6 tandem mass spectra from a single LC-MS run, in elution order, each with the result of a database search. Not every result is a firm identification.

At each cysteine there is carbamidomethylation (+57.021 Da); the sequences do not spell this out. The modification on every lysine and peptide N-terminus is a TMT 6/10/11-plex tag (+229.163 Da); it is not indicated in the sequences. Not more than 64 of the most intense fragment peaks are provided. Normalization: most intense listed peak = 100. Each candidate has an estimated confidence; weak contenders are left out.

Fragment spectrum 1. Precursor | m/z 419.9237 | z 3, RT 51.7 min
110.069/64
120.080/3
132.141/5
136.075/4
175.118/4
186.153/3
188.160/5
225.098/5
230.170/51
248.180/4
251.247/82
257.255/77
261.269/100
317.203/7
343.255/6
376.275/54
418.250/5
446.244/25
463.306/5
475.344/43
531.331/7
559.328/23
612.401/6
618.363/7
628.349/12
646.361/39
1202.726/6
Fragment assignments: [(376.275, "y1 +K"), (475.344, "y2 +V"), (612.401, "y3 +H"), (317.203, "b1 +S"), (446.244, "b2 +E"), (559.328, "b3 +L"), (646.361, "b4 +S"), (628.349, "b4-H2O"), (418.250, "a2"), (531.331, "a3"), (618.363, "a4"), (225.098, "int SH"), (110.069, "imm H"), (230.170, "cleaved tag")]
Possible identities:
* SELSHVK (95%)
Explained intensity: 53% | Bonds covered: 6 of 6 | Protein match: Sodium channel and clathrin linker 1 (MGAL_10B064333, A0A8B6F9U9) | Precursor neutral mass: 1256.749 Da | Order not fixed by the main ion series: none

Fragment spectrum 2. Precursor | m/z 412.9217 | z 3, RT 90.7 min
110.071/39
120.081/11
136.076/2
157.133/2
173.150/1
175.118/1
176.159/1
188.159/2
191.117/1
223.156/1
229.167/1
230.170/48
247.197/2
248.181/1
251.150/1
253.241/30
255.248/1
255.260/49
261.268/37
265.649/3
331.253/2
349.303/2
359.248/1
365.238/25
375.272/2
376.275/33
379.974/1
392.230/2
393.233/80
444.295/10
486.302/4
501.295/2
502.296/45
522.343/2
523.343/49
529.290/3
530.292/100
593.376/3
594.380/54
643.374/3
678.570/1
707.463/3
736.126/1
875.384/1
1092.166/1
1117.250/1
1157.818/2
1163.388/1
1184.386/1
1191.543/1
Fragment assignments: no ion series assigned
Possible identities: unknown
Precursor neutral mass: 1235.743 Da

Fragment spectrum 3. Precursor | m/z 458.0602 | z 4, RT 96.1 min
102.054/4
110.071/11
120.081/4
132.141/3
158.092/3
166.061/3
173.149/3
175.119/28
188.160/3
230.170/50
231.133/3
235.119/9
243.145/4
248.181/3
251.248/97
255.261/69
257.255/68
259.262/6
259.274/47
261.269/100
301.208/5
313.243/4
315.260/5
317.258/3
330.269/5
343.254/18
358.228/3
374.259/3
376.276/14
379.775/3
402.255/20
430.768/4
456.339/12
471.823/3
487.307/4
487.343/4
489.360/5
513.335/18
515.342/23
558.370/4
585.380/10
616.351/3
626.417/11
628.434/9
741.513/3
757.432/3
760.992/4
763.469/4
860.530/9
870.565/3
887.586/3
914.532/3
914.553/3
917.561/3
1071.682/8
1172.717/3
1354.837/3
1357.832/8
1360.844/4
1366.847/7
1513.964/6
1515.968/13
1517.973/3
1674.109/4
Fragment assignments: [(175.119, "y1 +R"), (379.775, "y4 2+ +IIK"), (887.586, "y5 +E"), (343.254, "b1 +L"), (456.339, "b2 +I"), (585.380, "b3 +E"), (471.823, "b4 2+ +K"), (1071.682, "b5 +E"), (158.092, "y1-NH3"), (628.434, "y3-NH3"), (741.513, "y4-NH3"), (870.565, "y5-NH3"), (315.260, "a1"), (102.054, "imm E"), (230.170, "cleaved tag")]
Possible identities:
* LIEKEIIKR (95%)
Explained intensity: 20% | Bonds covered: 6 of 8 | Protein match: long-chain-fatty-acid--CoA ligase (MGAL_10B058556, A0A8B6EWM2) | Precursor neutral mass: 1828.212 Da | Order not fixed by the main ion series: I6-K8

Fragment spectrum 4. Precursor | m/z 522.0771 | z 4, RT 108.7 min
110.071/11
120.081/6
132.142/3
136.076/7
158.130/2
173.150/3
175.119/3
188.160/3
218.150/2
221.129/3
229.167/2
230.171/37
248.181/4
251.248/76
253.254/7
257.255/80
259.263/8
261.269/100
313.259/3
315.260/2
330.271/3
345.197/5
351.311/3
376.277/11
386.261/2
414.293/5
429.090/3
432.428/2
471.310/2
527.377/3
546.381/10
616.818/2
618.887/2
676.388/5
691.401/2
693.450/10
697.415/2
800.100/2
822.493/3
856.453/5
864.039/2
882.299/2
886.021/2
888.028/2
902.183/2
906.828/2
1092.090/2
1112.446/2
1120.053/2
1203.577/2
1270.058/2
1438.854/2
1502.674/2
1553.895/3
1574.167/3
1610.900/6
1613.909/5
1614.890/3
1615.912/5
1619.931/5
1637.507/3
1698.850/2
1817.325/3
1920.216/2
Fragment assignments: [(376.277, "y1 +K"), (546.381, "y3 +GI"), (693.450, "y4 +F"), (822.493, "y5 +E"), (618.887, "y7 2+ +GK"), (345.197, "b1 +D"), (120.081, "imm F"), (230.171, "cleaved tag")]
Possible identities:
* DKFGKEFGIK (90%)
Explained intensity: 16% | Bonds covered: 6 of 9 | Protein match: H15 domain-containing protein (MGAL_10B093804, A0A8B6DHD7) | Precursor neutral mass: 2084.279 Da | Order not fixed by the main ion series: K2-F3, G4-K5, G8-I9

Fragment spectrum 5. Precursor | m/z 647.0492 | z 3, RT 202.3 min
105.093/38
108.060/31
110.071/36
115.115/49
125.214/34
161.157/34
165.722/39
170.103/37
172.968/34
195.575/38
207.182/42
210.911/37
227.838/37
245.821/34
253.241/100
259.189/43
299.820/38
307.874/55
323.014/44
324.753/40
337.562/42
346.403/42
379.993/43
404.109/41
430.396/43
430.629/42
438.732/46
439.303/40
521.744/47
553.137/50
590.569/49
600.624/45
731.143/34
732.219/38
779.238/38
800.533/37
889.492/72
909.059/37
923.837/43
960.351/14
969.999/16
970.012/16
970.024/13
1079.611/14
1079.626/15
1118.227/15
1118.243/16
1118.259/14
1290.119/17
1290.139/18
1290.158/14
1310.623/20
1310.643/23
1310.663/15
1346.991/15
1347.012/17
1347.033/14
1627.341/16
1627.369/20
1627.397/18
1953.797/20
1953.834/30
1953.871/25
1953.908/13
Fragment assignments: no ion series assigned
Possible identities: no reliable match
Precursor neutral mass: 1938.126 Da

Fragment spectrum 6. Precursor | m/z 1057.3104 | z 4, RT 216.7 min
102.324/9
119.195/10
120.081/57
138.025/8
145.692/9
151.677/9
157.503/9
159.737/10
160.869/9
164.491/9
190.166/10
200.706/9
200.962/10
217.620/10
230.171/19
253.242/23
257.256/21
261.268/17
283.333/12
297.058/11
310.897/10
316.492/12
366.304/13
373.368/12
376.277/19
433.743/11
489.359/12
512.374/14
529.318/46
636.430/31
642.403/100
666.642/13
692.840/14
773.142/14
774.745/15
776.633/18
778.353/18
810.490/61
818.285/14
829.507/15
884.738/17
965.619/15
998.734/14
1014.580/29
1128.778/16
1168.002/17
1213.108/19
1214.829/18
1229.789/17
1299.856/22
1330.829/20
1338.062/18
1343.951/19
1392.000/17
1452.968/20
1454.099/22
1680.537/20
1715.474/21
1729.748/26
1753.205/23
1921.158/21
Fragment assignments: [(376.277, "y1 +K"), (489.359, "y2 +L"), (636.430, "y3 +F"), (529.318, "b3 +ELG"), (642.403, "b4 +I"), (810.490, "b6 +PA"), (1014.580, "b8 +FG"), (120.081, "imm F"), (230.171, "cleaved tag")]
Possible identities:
* ELGIPAFGFSPMNNTPILLHDHNEFLNENVFLK (60%)
Precursor neutral mass: 4225.212 Da

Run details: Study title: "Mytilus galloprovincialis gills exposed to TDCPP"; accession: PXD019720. The sample under study is from Mytilus galloprovincialis. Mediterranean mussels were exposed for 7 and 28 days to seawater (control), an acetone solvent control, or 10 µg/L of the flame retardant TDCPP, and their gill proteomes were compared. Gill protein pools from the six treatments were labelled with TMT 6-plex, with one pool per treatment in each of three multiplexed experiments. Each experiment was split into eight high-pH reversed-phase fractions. Sample details: run type: fraction series; material: gills; mixed conditions: control, solvent control (acetone) and TDCPP 10 µg/L at 7 and 28 days; extract: high pH reversed-phase peptide fraction; fraction: fraction 7. Digest: trypsin. Measured on LTQ Orbitrap Elite.